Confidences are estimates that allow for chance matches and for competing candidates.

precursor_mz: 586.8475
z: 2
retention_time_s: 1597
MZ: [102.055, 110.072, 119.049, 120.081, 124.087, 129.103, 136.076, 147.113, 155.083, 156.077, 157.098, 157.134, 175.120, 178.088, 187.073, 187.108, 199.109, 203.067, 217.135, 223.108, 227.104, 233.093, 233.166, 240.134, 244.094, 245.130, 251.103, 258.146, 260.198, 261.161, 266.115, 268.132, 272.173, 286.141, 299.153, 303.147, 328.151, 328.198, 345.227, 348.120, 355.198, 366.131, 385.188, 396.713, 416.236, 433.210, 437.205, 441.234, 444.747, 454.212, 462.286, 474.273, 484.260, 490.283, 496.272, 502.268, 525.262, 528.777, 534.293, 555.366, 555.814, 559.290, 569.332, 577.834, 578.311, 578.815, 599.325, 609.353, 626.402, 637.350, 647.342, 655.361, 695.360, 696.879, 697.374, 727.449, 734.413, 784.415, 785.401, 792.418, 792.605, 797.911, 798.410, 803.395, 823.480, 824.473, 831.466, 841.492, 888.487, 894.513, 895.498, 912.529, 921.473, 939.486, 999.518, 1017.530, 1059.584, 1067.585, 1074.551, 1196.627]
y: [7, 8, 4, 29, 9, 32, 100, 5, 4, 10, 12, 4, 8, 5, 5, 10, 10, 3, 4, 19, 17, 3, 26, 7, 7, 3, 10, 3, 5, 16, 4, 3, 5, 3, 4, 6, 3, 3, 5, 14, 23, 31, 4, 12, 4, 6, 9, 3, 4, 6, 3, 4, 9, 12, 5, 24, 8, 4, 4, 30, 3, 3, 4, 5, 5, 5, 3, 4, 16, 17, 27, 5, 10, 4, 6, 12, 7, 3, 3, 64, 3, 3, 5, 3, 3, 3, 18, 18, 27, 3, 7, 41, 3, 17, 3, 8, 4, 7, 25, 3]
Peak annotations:
175.12 → y1
345.23 → y3
555.37 → y5
626.40 → y6
727.45 → y7
841.49 → y8
912.53 → y9
261.16 → b2
328.20 → y3-NH3
823.48 → y8-H2O
824.47 → y8-NH3
894.51 → y9-H2O
895.50 → y9-NH3
697.37 → b7-H2O
233.17 → a2
577.83 → prec-H2O^2
120.08 → immonium F
ID: LFANTAPIAVR (confidence 0.99)
Modified residues: none; Error: +7.8 ppm; Share of listed intensity explained: 22%; Bonds covered: 7 of 10; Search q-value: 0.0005; Residues whose order the peaks leave open: L1-F2, P7-I8, A9-V10
Likely co-fragmented peptide: VGEGPFPTELK, 2+, precursor 587.32. Ions: y1 147.11, b2 157.10, y2 260.20, b3 286.14, y6 734.41, y7 831.47, y8 888.49, y9 1017.53, y10 1074.55

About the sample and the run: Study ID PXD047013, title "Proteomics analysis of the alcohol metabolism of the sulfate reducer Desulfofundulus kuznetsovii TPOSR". The sample comes from Desulfofundulus sp. TPOSR. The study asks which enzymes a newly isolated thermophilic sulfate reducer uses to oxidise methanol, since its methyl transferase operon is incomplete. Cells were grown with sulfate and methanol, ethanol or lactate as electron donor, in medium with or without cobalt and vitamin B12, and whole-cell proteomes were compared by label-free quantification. The sample: strain: TPOSR (DSM 110707); genome: GCF_011393055.1; material: cells; treatment: lactate (20 mM) as electron donor; time: mid-exponential phase. Digestion protease: trypsin. Instrument: Orbitrap Exploris 480 (fragmentation by HCD).